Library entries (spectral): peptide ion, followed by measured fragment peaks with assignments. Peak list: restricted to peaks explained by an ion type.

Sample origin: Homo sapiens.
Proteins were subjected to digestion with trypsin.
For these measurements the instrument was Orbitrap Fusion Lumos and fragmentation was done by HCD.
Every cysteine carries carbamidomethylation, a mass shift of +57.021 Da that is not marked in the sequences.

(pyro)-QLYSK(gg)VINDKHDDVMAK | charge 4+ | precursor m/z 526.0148
197.128 345 a2
218.149 198 y2
330.179 132 internal SK(gg)
342.212 167 internal K(gg)V
349.189 215 y3
358.174 420 internal NDK
388.187 157 b3
408.190 239 y7^2+
429.248 141 internal SK(gg)V
448.263 194 y4
457.216 137 b4-H2O
472.240 201 y8^2+
529.752 154 y9^2+
530.255 184 y9^2+ isotope
571.961 335 y14^3+
578.261 368 y10-NH3^2+
586.774 859 y10^2+
643.317 999 y11^2+
692.848 612 y12^2+
815.374 432 y7
Conf.: 0.99

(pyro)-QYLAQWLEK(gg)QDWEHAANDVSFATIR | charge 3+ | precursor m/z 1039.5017
388.187 820 b3
459.224 607 b4
587.286 351 b5
694.388 208 y6
773.366 583 b6
793.462 189 y7
808.901 273 y14^2+
866.409 212 y15^2+
910.437 175 y22^3+
921.934 217 y16-NH3^2+
1022.525 278 y9
1033.832 231 p-NH3^3+
1051.500 574 y17^2+
1093.565 407 y10
1116.028 812 y18^2+
1164.585 453 y11
1172.577 924 y19^2+
1257.623 228 b9
1265.610 999 y20^2+
1301.674 375 y12
1321.130 254 y21-NH3^2+
Conf.: 0.99